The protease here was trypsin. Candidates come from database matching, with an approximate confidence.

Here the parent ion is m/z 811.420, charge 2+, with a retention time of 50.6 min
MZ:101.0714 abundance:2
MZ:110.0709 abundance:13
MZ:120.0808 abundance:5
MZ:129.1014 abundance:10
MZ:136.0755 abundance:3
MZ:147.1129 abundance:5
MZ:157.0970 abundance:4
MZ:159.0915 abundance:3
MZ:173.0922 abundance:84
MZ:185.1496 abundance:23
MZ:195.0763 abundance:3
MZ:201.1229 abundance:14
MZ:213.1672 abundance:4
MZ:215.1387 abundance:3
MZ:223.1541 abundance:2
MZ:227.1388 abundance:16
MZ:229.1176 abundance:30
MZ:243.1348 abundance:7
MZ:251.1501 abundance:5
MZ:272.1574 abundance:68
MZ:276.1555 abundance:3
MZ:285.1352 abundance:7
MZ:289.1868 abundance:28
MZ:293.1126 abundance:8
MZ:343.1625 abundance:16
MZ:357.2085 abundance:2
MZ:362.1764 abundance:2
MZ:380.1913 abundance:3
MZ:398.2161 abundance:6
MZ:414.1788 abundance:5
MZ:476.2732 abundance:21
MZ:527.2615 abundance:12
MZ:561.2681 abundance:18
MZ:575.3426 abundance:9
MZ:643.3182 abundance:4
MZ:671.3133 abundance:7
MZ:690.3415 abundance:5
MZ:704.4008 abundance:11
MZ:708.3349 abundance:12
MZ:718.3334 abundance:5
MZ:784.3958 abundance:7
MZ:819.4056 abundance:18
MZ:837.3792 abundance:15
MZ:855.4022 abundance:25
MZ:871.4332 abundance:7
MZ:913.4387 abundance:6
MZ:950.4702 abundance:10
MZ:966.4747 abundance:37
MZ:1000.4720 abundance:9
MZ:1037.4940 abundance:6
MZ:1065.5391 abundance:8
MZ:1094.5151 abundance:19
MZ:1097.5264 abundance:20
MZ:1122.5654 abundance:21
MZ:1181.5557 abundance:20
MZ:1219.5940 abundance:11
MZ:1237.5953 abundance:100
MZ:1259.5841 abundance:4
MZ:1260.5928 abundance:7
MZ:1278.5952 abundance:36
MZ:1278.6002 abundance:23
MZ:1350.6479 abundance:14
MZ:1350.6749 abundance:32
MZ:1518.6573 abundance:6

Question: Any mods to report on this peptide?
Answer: None.

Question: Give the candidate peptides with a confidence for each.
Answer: TAVIDGVFDEVSLEK
Probability correct: 0.99

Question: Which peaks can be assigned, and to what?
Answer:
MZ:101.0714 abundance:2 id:?
MZ:110.0709 abundance:13 id:?
MZ:120.0808 abundance:5 id:F immonium
MZ:129.1014 abundance:10 id:y(1)-H2O
MZ:136.0755 abundance:3 id:?
MZ:147.1129 abundance:5 id:y(1)
MZ:157.0970 abundance:4 id:internal GV
MZ:159.0915 abundance:3 id:?
MZ:173.0922 abundance:84 id:b(2)
MZ:185.1496 abundance:23 id:?
MZ:195.0763 abundance:3 id:?
MZ:201.1229 abundance:14 id:internal SL
MZ:213.1672 abundance:4 id:?
MZ:215.1387 abundance:3 id:internal LE-CO
MZ:223.1541 abundance:2 id:?
MZ:227.1388 abundance:16 id:?
MZ:229.1176 abundance:30 id:internal ID
MZ:243.1348 abundance:7 id:internal LE
MZ:251.1501 abundance:5 id:?
MZ:272.1574 abundance:68 id:b(3)
MZ:276.1555 abundance:3 id:y(2)
MZ:285.1352 abundance:7 id:?
MZ:289.1868 abundance:28 id:?
MZ:293.1126 abundance:8 id:?
MZ:343.1625 abundance:16 id:?
MZ:357.2085 abundance:2 id:?
MZ:362.1764 abundance:2 id:?
MZ:380.1913 abundance:3 id:?
MZ:398.2161 abundance:6 id:?
MZ:414.1788 abundance:5 id:?
MZ:476.2732 abundance:21 id:y(4)
MZ:527.2615 abundance:12 id:?
MZ:561.2681 abundance:18 id:?
MZ:575.3426 abundance:9 id:y(5)
MZ:643.3182 abundance:4 id:?
MZ:671.3133 abundance:7 id:?
MZ:690.3415 abundance:5 id:?
MZ:704.4008 abundance:11 id:?
MZ:708.3349 abundance:12 id:?
MZ:718.3334 abundance:5 id:?
MZ:784.3958 abundance:7 id:?
MZ:819.4056 abundance:18 id:y(7)
MZ:837.3792 abundance:15 id:?
MZ:855.4022 abundance:25 id:?
MZ:871.4332 abundance:7 id:?
MZ:913.4387 abundance:6 id:?
MZ:950.4702 abundance:10 id:?
MZ:966.4747 abundance:37 id:y(8)
MZ:1000.4720 abundance:9 id:?
MZ:1037.4940 abundance:6 id:?
MZ:1065.5391 abundance:8 id:y(9)
MZ:1094.5151 abundance:19 id:?
MZ:1097.5264 abundance:20 id:?
MZ:1122.5654 abundance:21 id:y(10)
MZ:1181.5557 abundance:20 id:?
MZ:1219.5940 abundance:11 id:y(11)-H2O
MZ:1237.5953 abundance:100 id:y(11)
MZ:1259.5841 abundance:4 id:?
MZ:1260.5928 abundance:7 id:?
MZ:1278.5952 abundance:36 id:?
MZ:1278.6002 abundance:23 id:?
MZ:1350.6479 abundance:14 id:?
MZ:1350.6749 abundance:32 id:y(12)
MZ:1518.6573 abundance:6 id:?

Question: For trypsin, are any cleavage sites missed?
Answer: No missed cleavages.

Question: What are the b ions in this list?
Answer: b2 and b3.

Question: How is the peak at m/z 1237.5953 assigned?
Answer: m/z 1237.5953 is y(11): the last 11 residues (DGVFDEVSLEK), charge 1+.

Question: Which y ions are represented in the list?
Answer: y1, y2, y4, y5, y7, y8, y9, y10, y11 and y12.